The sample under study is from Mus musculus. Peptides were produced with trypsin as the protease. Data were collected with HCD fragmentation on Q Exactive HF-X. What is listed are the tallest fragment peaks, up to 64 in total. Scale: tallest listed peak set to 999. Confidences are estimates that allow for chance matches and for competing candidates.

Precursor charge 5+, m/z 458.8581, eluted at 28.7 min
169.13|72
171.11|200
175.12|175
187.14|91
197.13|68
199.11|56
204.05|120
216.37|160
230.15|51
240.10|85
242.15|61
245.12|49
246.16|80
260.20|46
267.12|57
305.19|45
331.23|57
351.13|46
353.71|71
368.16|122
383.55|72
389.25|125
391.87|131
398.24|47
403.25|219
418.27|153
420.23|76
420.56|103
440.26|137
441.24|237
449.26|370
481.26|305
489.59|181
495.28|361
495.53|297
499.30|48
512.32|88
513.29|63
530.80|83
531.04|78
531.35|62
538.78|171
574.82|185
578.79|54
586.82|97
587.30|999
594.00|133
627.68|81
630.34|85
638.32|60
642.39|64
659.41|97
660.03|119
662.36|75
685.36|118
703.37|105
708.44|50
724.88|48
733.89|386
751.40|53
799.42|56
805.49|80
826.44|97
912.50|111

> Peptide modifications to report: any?
Yes. What should be reported: deamidation on N14.

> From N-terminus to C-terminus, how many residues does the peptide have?
Peptide length = 23 residues.

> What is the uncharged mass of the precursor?
Computed: 2289.254 Da. Method: (m/z − 1.00728) × 5.

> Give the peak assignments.
171.11 [b2]; 175.12 [y1]; 242.15 [b3]; 391.87 [y11+++]; 398.24 [int(APTK)]; 481.26 [y9++]; 489.59 [y14+++]; 512.32 [int(PTKGK)]; 538.78 [y10++]; 578.79 [y11-NH3++]; 587.30 [y11++]; 594.00 [y17+++]; 627.68 [y18+++]; 660.03 [y19+++]; 685.36 [y13++]; 724.88 [y14-H2O++]; 733.89 [y14++]; 826.44 [y16++]

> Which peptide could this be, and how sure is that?
AVAAPTKGKPPVPN[+0.9840]STVSARGQR
Conf.: 95%

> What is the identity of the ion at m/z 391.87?
The peak at m/z 391.87 is the ion y11+++, which here means the last 11 residues (PNSTVSARGQR), charge 3+.

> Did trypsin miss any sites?
2, after K7 and R20.

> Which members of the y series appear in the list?
y1, y9, y10, y11, y13, y14, y16, y17, y18 and y19.

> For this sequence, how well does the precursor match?
The calculated m/z is 458.8583, so the error is -0.5 ppm.